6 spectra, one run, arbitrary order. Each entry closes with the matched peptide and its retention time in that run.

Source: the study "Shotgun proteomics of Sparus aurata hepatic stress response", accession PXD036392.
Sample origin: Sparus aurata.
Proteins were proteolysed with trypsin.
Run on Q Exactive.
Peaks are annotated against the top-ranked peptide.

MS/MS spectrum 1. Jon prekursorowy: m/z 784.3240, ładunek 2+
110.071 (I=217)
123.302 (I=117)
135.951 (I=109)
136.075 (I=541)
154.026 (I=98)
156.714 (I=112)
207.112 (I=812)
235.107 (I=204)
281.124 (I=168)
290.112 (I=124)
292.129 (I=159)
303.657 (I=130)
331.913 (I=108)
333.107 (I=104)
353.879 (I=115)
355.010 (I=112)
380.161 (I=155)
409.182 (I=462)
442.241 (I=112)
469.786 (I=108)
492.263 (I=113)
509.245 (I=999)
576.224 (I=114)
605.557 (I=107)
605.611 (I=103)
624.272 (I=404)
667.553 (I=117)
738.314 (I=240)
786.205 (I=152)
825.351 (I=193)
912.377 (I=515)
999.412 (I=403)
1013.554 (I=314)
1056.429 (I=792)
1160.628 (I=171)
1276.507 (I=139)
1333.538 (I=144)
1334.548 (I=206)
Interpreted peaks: 136.075 [imm. Y], 207.112 [a2], 235.107 [b2], 292.129 [b3], 509.245 [y5], 624.272 [y6], 738.314 [y7], 825.351 [y8], 912.377 [y9], 999.412 [y10], 1056.429 [y11], 1276.507 [y13], 1333.538 [y14], 1334.548 [y14 iso1]
ID: SFGGYGSSSNN[+0.9840]GGYGR
Reliability: 99%
RT: 44.6 min

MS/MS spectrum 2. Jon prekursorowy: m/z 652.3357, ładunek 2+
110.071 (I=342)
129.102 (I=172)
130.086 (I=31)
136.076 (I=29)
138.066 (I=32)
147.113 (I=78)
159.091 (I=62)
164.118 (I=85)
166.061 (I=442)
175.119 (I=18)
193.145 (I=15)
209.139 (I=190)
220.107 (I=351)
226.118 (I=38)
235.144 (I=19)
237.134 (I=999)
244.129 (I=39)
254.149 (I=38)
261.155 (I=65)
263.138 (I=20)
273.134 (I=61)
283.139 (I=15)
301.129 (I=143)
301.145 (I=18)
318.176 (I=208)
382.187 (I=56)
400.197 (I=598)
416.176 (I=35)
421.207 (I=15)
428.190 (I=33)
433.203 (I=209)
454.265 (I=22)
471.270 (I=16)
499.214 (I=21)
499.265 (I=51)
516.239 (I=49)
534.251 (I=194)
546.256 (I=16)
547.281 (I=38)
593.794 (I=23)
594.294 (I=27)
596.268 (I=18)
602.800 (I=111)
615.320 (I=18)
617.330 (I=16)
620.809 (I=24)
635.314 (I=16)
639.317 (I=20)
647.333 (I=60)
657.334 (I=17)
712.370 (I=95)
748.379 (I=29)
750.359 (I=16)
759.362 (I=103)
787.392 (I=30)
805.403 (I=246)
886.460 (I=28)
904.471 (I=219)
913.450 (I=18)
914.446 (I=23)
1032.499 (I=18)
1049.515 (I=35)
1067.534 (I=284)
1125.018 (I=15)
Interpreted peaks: 110.071 [imm. H], 129.102 [y1-H2O], 130.086 [y1-NH3], 136.076 [imm. Y], 147.113 [y1], 209.139 [a2], 235.144 [internal-YV-CO], 237.134 [b2], 244.129 [y2-NH3], 261.155 [y2], 263.138 [internal-YV], 273.134 [internal-HY-CO], 301.129 [internal-HY], 318.176 [y3], 382.187 [b3-H2O], 400.197 [b3], 416.176 [y4-NH3], 421.207 [internal-YVGT], 433.203 [y4], 471.270 [a4], 499.265 [b4], 516.239 [y5-H2O], 534.251 [y5], 593.794 [y11-H2O^2+], 594.294 [y11-H2O^2+ iso1], 602.800 [y11^2+], 639.317 [b6-H2O], 647.333 [y6], 657.334 [b6], 748.379 [y7], 787.392 [y8-H2O], 805.403 [y8], 886.460 [y9-H2O], 904.471 [y9], 1049.515 [y10-H2O], 1067.534 [y10]
ID: VHYVGTLTN[+0.9840]GNK
Reliability: 99%
RT: 27.6 min

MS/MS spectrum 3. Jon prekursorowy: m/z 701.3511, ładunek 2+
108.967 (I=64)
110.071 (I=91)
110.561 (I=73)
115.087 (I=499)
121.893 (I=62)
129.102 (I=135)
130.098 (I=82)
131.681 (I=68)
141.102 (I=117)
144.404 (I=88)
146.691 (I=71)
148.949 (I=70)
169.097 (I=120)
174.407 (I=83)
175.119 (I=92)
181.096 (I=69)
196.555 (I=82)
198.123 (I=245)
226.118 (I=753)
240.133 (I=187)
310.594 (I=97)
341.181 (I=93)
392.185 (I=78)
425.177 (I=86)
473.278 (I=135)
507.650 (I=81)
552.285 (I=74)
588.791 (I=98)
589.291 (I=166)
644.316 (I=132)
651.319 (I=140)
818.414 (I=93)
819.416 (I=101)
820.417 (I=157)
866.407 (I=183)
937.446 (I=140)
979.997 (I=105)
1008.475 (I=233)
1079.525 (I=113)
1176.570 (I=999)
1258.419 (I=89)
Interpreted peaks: 141.102 [internal-PA-CO], 169.097 [internal-PA], 175.119 [y1], 198.123 [a2], 226.118 [b2], 240.133 [internal-PAA], 588.791 [y11^2+], 644.316 [y12-NH3^2+], 651.319 [y5], 866.407 [y7], 937.446 [y8], 1008.475 [y9], 1079.525 [y10], 1176.570 [y11]
ID: PQPAAATNFNSQR
Reliability: 90%
RT: 27.3 min

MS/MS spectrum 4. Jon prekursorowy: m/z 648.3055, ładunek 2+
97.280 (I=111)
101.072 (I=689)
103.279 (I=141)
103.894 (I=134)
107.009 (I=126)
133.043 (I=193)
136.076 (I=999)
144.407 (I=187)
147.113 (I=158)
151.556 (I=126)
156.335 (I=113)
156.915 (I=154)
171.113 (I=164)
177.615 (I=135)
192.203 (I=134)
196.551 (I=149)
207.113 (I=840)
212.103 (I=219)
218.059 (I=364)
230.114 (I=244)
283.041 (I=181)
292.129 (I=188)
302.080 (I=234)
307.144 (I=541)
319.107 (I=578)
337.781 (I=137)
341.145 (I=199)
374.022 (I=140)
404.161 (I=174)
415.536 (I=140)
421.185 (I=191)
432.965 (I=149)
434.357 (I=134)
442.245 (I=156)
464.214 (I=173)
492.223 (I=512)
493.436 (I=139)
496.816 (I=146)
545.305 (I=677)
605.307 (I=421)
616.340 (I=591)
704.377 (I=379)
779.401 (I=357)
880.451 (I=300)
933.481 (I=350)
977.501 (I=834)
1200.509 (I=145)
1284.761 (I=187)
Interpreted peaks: 133.043 [a1], 136.076 [imm. Y], 218.059 [b2], 319.107 [b3], 545.305 [y5], 616.340 [y6], 779.401 [y7], 880.451 [y8], 977.501 [y9]
ID: C[+57.0215]GTPTYAPSVSR
Reliability: 99%
RT: 34.6 min

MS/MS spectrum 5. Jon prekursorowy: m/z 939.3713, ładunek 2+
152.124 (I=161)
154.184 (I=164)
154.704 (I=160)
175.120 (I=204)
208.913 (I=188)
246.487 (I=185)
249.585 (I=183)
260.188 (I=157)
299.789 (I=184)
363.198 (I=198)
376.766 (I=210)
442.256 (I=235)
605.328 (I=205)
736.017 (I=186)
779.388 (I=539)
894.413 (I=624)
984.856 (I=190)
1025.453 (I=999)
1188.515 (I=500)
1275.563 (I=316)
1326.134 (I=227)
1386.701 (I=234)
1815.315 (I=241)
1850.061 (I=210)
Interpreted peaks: 175.120 [y1], 363.198 [y3], 605.328 [y5], 779.388 [y7], 894.413 [y8], 1025.453 [y9], 1188.515 [y10], 1275.563 [y11]
ID: EEDDNSYMDSSEITSR
Reliability: 99%
RT: 59.1 min

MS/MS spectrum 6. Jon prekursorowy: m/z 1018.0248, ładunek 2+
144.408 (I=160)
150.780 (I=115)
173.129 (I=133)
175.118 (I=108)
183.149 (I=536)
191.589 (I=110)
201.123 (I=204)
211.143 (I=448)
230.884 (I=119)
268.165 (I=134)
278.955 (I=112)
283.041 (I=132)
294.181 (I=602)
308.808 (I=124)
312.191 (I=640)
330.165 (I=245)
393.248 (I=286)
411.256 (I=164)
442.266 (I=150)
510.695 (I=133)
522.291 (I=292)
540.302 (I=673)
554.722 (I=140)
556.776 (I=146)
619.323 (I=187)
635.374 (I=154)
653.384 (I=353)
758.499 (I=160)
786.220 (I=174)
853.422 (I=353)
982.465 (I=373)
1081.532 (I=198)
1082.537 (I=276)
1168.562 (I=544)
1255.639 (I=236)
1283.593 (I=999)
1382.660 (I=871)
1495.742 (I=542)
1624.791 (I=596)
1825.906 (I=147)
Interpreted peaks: 173.129 [internal-TV-CO], 175.118 [y1], 183.149 [a2], 201.123 [internal-TV], 211.143 [b2], 294.181 [b3-H2O], 312.191 [b3], 330.165 [internal-TVE], 393.248 [b4-H2O], 411.256 [b4], 522.291 [b5-H2O], 540.302 [b5], 619.323 [y5], 635.374 [b6-H2O], 653.384 [b6], 853.422 [y7], 982.465 [y8], 1081.532 [y9], 1168.562 [y10], 1283.593 [y11], 1382.660 [y12], 1495.742 [y13], 1624.791 [y14]
ID: PLTVEIVDSVEAYAEMLR
Reliability: 99%
RT: 149.7 min